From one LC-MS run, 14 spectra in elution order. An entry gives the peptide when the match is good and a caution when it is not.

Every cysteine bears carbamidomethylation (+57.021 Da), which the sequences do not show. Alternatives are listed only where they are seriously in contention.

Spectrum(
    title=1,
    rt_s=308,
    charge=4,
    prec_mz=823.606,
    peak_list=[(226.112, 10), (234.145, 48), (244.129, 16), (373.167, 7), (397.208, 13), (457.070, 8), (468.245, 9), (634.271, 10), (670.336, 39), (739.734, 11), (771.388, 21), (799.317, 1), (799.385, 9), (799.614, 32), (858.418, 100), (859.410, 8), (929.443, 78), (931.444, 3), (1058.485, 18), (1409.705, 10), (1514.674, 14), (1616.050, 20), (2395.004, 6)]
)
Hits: unknown

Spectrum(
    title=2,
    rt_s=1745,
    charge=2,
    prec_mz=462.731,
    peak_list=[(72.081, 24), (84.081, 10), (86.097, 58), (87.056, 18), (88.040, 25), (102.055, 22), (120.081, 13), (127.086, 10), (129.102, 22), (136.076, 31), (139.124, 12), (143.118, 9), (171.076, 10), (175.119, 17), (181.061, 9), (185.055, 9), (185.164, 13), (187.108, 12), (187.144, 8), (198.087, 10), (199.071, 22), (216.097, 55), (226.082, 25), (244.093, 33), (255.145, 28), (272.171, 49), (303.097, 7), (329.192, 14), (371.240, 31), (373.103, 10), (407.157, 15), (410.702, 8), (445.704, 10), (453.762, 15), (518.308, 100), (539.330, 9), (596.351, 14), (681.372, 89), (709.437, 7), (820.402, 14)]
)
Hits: no confident match

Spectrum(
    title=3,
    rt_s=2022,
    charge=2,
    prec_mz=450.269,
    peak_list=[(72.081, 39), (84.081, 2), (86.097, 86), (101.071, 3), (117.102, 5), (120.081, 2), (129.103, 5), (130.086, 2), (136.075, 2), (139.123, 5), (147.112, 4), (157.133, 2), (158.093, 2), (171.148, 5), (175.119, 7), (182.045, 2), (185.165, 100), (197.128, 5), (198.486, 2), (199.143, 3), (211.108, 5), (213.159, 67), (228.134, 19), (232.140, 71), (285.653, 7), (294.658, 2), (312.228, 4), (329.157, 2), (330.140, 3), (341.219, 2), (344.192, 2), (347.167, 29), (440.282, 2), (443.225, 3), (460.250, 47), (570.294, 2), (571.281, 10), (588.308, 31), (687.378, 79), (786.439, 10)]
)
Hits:
1) LVVDIGQR (prob. 0.55)
Peak labels:
  72.081 immonium V
  86.097 immonium L/I
  101.071 immonium Q
  158.093 y1-NH3
  171.148 internal-VV-CO
  175.119 y1
  185.165 a2
  199.143 internal-VV
  213.159 b2
  285.653 y5-H2O++
  294.658 y5++
  312.228 b3
  344.192 y6++
  570.294 y5-H2O
  571.281 y5-NH3
  588.308 y5
  687.378 y6
  786.439 y7

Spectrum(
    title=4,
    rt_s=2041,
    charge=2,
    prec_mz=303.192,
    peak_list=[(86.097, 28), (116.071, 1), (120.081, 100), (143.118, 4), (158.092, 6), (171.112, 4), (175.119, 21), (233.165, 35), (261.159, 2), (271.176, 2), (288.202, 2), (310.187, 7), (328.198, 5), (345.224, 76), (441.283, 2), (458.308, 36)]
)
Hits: unassigned

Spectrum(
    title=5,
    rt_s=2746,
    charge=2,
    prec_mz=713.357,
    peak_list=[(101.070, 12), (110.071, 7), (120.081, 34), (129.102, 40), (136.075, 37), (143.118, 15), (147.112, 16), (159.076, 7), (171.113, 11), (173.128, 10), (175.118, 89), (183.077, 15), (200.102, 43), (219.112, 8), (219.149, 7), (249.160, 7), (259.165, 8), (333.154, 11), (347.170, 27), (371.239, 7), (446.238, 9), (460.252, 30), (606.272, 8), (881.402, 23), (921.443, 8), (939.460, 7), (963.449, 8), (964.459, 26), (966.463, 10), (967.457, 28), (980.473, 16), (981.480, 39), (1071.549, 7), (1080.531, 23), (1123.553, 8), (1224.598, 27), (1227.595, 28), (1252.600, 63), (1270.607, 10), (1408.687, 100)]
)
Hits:
1) AQFVVFQGGETDK (prob. 0.90)
Taxon: Sordaria macrospora
Peak labels:
  101.070 immonium Q
  120.081 immonium F
  129.102 y1-H2O
  147.112 y1
  183.077 b2-NH3
  200.102 b2
  333.154 internal-FQG
  347.170 b3
  446.238 b4
  606.272 y6
  881.402 y8
  980.473 y9

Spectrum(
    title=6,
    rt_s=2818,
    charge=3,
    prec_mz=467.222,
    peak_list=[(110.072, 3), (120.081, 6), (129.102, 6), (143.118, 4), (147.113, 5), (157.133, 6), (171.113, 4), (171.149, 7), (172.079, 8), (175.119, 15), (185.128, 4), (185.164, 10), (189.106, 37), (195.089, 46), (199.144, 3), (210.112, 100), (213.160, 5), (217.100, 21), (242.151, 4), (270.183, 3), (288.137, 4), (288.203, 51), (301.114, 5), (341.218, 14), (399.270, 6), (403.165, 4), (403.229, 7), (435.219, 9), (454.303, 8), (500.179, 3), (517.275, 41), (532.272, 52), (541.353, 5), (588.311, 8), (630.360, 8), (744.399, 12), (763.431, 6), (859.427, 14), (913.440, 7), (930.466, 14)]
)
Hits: not identified

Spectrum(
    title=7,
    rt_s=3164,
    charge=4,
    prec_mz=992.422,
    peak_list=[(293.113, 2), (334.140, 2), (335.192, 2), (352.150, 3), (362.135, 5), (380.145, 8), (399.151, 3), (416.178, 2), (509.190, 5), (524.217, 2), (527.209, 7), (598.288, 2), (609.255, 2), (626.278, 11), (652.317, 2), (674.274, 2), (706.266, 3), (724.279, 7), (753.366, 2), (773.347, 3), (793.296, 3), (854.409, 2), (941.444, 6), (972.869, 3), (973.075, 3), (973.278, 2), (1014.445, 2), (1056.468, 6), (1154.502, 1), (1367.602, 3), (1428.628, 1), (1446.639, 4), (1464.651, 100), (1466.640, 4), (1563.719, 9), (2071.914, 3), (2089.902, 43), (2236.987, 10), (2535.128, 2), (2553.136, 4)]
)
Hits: no reliable match

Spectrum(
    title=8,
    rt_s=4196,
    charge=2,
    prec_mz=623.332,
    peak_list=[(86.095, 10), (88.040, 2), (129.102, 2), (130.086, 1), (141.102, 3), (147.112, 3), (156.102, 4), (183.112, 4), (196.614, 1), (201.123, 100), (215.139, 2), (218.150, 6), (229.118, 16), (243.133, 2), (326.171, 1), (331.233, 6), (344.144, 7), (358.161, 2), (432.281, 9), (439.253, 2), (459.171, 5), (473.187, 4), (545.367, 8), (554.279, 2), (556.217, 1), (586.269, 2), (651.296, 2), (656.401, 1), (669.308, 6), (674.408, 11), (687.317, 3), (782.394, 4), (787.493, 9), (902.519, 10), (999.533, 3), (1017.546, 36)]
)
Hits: none found

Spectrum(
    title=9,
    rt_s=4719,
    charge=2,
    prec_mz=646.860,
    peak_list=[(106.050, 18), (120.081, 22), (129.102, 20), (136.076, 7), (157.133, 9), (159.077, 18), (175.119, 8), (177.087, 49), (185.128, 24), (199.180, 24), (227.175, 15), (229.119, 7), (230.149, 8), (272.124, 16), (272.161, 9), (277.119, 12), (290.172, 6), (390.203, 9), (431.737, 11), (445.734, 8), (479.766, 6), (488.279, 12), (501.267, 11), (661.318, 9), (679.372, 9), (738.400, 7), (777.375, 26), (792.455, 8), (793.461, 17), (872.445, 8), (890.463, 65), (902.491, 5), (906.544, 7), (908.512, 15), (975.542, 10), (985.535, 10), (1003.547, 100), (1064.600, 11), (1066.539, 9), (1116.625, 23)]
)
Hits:
1) GDVIAVLESVYK (prob. 0.70)
Peak labels:
  129.102 y1-H2O
  136.076 immonium Y
  272.124 b3
  738.400 y6
  908.512 y8

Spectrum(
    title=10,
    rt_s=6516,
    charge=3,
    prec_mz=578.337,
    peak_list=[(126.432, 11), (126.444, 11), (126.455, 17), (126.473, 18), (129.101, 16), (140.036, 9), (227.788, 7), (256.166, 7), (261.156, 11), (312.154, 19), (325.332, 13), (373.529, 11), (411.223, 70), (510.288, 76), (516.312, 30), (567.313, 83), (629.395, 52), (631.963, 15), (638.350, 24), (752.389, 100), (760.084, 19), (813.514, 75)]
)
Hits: not identified

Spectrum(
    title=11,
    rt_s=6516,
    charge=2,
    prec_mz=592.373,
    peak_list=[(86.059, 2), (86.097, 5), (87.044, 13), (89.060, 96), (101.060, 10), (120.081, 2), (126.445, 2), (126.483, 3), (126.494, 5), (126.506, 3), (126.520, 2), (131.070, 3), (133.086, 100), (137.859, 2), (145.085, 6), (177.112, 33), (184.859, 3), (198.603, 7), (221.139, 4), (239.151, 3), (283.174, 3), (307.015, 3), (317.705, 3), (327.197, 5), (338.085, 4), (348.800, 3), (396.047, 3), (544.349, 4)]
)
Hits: no peptide assigned

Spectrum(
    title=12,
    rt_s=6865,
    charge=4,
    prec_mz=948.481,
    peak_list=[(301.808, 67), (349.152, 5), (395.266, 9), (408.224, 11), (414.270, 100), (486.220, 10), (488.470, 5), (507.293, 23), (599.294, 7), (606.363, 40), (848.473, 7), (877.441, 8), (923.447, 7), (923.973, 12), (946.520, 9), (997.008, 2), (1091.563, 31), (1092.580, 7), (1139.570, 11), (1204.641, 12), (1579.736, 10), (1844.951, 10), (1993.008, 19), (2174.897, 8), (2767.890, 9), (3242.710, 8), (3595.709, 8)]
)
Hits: none found

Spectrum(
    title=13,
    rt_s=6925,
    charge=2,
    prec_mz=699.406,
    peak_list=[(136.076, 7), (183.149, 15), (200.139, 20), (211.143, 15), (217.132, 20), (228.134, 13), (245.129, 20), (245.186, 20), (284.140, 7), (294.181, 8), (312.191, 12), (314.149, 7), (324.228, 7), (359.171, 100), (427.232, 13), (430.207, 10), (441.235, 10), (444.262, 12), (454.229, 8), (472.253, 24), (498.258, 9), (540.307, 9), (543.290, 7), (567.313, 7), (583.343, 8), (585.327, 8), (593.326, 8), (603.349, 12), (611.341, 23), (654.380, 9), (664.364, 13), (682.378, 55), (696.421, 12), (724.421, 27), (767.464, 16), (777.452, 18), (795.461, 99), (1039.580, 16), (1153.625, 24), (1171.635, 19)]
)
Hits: not identified

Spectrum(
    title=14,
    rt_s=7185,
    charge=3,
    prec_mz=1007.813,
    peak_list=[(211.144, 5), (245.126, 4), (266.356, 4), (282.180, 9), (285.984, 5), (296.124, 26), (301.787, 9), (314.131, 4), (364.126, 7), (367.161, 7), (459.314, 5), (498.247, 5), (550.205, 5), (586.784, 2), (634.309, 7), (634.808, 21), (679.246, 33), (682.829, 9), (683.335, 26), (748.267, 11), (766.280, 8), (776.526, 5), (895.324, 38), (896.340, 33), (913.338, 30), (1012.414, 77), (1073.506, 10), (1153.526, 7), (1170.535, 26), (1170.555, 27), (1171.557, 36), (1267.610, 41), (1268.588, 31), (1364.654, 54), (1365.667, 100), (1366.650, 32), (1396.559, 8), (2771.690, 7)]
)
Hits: no confident match

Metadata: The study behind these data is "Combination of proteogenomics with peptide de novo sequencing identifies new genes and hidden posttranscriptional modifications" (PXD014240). The material is from Sordaria macrospora. Experimental condition: strain: R19027 (wild type); genotype: wild type; genome: PRJNA391581; material: mycelium; time: 7 days; medium: BMM liquid medium; method: trypsin digestion, pH 8. Proteins were cut into peptides with trypsin.